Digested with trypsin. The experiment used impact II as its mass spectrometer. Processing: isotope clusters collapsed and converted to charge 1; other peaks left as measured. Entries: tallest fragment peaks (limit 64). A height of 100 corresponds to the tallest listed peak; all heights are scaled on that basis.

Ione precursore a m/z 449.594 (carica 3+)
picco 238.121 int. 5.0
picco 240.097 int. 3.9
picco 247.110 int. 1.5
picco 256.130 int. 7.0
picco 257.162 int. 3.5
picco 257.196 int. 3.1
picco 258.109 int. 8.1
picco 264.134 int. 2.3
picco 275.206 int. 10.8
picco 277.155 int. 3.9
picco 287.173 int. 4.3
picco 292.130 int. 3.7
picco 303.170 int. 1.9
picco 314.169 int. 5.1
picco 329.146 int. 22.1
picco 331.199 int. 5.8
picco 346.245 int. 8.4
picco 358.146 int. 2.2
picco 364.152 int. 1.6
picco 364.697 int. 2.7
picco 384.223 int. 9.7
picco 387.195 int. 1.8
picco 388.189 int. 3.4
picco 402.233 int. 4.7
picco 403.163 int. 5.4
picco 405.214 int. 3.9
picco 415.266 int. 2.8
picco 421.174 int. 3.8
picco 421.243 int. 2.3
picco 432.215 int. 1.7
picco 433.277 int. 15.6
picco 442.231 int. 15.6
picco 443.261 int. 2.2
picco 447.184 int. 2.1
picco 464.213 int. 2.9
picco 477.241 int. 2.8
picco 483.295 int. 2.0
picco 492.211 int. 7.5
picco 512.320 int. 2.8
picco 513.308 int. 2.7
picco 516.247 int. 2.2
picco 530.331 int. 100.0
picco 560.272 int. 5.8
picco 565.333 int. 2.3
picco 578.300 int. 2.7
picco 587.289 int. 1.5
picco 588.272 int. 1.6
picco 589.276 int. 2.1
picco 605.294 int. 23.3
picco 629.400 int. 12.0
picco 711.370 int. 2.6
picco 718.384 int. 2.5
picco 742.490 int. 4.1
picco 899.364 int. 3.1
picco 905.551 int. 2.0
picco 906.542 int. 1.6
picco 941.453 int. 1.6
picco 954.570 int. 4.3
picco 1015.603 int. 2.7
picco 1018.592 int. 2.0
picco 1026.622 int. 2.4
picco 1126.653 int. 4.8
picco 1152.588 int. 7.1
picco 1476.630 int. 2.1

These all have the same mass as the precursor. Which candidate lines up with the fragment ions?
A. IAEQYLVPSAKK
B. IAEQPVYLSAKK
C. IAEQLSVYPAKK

A fits best. Counting the matched b and y ions gives 11 for A, 6 for B and 5 for C.

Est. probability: 0.99
Ions assigned:
| m/z | ion |
|---|---|
| 238.121 | int PSA-H2O |
| 240.097 | int EQ-H2O |
| 256.130 | int PSA |
| 257.196 | y2-H2O |
| 258.109 | int EQ |
| 264.134 | int QY-CO |
| 275.206 | y2 |
| 277.155 | int YL |
| 287.173 | int SAK |
| 292.130 | int QY |
| 314.169 | b3 |
| 329.146 | int AEQ |
| 346.245 | y3 |
| 384.223 | int PSAK |
| 403.163 | int EQY-H2O |
| 405.214 | int QYL |
| 415.266 | y4-H2O |
| 421.174 | int EQY |
| 433.277 | y4 |
| 442.231 | b4 |
| 492.211 | int AEQY |
| 512.320 | y5-H2O |
| 513.308 | y5-NH3 |
| 530.331 | y5 |
| 587.289 | b5-H2O |
| 588.272 | b5-NH3 |
| 605.294 | b5 |
| 629.400 | y6 |
| 718.384 | b6 |
| 742.490 | y7 |
| 905.551 | y8 |
| 1015.603 | y9-H2O |